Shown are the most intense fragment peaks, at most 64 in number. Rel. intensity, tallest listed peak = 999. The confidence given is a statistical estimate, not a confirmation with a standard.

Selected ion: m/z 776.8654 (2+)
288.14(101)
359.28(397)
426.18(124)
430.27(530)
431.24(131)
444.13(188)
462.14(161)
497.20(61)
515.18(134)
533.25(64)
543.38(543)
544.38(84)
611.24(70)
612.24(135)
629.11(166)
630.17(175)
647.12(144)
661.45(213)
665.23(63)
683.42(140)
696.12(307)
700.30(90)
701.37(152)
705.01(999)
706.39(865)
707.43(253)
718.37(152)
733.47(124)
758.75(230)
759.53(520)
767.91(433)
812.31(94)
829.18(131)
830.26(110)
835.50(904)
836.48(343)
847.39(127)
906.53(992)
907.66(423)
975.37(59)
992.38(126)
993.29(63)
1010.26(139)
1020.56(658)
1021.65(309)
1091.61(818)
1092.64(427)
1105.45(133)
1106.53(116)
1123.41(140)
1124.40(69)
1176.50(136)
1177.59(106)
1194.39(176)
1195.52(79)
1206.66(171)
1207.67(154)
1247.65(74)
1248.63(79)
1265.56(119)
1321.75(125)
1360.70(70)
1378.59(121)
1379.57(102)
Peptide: SGSN[Deamidated]DANAEYLAAIR
Conf.: 0.95
Modified residues: deamidation on N4 | Explained intensity: 84% | Bonds covered: 14 of 14 | Order taken from the database: none
Explained peaks:
288.14(101) y2+
359.28(397) y3+
426.18(124) ?
430.27(530) y4+
431.24(131) y4+ isotope
444.13(188) b5-H2O+
462.14(161) b5+
497.20(61) ?
515.18(134) b6-H2O+
533.25(64) b6+
543.38(543) y5+
544.38(84) y5+ isotope
611.24(70) ?
612.24(135) ?
629.11(166) ?
630.17(175) b7-NH3+
647.12(144) b7+
661.45(213) y12++
665.23(63) ?
683.42(140) ?
696.12(307) ?
700.30(90) b8-H2O+
701.37(152) ?
705.01(999) y13++
706.39(865) y6+
707.43(253) y6+ isotope
718.37(152) b8+
733.47(124) y14++
758.75(230) ?
759.53(520) ?
767.91(433) parent-H2O++
812.31(94) ?
829.18(131) ?
830.26(110) ?
835.50(904) y7+
836.48(343) y7+ isotope
847.39(127) b9+
906.53(992) y8+
907.66(423) y8+ isotope
975.37(59) ?
992.38(126) b10-H2O+
993.29(63) ?
1010.26(139) b10+
1020.56(658) y9+
1021.65(309) y9+ isotope
1091.61(818) y10+
1092.64(427) y10+ isotope
1105.45(133) b11-H2O+
1106.53(116) b11-H2O+ isotope
1123.41(140) b11+
1124.40(69) b11+ isotope
1176.50(136) b12-H2O+
1177.59(106) b12-H2O+ isotope
1194.39(176) b12+
1195.52(79) b12+ isotope
1206.66(171) y11+
1207.67(154) y11+ isotope
1247.65(74) b13-H2O+
1248.63(79) b13-NH3+
1265.56(119) b13+
1321.75(125) y12+
1360.70(70) b14-H2O+
1378.59(121) b14+
1379.57(102) b14+ isotope

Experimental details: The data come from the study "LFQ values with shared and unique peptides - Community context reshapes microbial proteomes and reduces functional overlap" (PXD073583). Digested with trypsin. Fragmentation was carried out by CID. Fragments were measured at unit resolution, so match them within 0.5 m/z.